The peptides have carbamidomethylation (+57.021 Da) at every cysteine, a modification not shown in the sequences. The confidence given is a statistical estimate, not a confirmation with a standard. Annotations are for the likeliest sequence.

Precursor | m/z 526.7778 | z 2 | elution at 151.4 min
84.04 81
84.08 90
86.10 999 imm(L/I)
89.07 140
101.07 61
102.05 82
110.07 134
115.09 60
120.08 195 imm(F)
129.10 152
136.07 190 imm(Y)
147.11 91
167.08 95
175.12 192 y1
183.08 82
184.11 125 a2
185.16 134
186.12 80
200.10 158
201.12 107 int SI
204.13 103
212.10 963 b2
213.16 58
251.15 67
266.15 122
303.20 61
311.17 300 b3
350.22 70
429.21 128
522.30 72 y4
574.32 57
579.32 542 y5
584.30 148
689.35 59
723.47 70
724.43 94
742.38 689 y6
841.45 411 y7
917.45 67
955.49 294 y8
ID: PNVYGSIFR 99%
Modified residues: none | Monoisotopic mass: 1051.5451 Da | Intensity explained: 67% | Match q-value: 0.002 | Precursor neutral mass: 1051.541 Da

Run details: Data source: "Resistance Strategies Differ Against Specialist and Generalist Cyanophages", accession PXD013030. Recorded for this sample: organism: Synechococcus; treatment: cyanophage infection. The protein sample was treated with trypsin for digestion. Note that the data were acquired on Q Exactive with HCD fragmentation.